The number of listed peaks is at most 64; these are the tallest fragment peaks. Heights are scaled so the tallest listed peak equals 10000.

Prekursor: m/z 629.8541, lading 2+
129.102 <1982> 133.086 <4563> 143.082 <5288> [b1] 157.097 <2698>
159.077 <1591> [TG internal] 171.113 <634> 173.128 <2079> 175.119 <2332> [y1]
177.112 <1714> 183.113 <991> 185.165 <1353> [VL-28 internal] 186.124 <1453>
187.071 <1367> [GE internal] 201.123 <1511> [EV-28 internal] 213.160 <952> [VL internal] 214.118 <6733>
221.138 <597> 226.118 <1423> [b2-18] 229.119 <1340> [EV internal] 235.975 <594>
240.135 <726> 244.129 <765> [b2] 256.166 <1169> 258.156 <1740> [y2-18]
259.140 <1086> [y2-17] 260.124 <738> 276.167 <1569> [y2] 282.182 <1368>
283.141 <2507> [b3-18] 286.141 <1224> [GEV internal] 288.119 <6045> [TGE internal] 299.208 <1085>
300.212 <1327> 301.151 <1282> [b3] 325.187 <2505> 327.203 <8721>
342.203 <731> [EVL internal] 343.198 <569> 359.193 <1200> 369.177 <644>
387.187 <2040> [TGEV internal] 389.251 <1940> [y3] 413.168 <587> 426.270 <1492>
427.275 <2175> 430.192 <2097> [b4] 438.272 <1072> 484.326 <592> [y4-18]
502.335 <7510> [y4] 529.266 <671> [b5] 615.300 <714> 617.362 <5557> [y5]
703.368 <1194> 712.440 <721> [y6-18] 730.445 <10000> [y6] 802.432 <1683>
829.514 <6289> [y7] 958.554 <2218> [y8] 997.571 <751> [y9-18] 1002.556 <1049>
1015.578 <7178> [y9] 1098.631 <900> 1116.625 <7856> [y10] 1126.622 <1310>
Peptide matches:
  (carb)-VTGEVLDILTR - very high, 99%
Calculated mass: 1257.6929 Da | Mass error: +0.6 ppm | Intensity explained: 61% | Organism: Homo sapiens | Neutral mass: 1257.694 Da

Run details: The sample is from Homo sapiens. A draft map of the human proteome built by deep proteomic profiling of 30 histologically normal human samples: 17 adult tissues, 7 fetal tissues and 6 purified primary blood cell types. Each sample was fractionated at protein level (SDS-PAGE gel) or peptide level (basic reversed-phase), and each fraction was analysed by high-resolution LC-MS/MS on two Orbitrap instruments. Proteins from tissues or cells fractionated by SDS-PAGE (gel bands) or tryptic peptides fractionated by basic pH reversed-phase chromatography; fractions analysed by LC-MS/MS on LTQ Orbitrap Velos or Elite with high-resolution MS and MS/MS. Recorded for this sample: clinical group: histologically normal; time: adult; material: monocytes; extract: basic reversed-phase peptide fractionation; method: basic reversed-phase fractionation, LTQ Orbitrap Elite; fraction: 22. Digest: trypsin. Which fragmentation method? HCD.